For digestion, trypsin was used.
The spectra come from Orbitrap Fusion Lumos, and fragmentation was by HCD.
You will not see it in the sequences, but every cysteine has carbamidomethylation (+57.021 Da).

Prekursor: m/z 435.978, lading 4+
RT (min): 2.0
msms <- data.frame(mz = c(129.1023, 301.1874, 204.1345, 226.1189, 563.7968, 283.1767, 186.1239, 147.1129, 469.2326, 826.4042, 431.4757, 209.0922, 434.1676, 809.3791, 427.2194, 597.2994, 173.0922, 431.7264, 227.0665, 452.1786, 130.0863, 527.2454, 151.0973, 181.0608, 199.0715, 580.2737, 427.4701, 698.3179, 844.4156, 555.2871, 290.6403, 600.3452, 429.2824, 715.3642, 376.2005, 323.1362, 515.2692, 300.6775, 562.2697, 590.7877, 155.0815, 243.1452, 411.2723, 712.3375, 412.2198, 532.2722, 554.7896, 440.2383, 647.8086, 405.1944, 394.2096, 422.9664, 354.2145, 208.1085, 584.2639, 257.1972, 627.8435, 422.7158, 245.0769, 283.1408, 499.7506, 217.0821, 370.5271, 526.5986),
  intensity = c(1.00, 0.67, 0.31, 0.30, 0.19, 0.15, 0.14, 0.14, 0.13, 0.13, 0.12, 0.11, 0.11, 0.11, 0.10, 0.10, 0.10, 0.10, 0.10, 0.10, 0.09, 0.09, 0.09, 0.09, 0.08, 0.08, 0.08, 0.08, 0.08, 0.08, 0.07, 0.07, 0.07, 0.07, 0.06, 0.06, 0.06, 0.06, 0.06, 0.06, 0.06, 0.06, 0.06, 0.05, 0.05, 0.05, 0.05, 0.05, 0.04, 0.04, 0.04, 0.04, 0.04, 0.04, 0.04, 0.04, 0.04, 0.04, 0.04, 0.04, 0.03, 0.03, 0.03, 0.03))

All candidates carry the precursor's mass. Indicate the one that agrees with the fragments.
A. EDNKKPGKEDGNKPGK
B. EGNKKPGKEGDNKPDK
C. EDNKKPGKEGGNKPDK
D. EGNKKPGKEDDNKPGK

Candidate A: EDNKKPGKEDGNKPGK.

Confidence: high
Peak labels:
- 129.10: y(1)-H2O
- 130.09: y(1)-NH3
- 147.11: y(1)
- 151.10: y(3) 2+
- 155.08: int(PG)
- 186.12: y(2)-H2O
- 204.13: y(2)
- 217.08: a(2)
- 227.07: b(2)-H2O
- 243.15: int(NK)
- 245.08: b(2)
- 257.20: int(KK)
- 283.18: y(3)-H2O
- 300.68: y(6) 2+
- 301.19: y(3)
- 376.20: y(11) 3+
- 411.27: y(4)-H2O
- 412.22: int(PGKE)
- 422.72: y(8) 2+
- 429.28: y(4)
- 431.48: parent-H2O 4+
- 431.73: parent-H2O 4+ M+1
- 440.24: b(8)-H2O 2+
- 515.27: y(10) 2+
- 527.25: int(PGKED)
- 554.79: y(11)-H2O 2+
- 555.29: y(11)-NH3 2+
- 562.27: b(10)-H2O 2+
- 563.80: y(11) 2+
- 584.26: int(PGKEDG)
- 590.79: b(11)-H2O 2+
- 597.30: b(5)-H2O
- 600.35: y(6)
- 627.84: y(12) 2+
- 647.81: b(12)-H2O 2+
- 826.40: y(8)-H2O
- 844.42: y(8)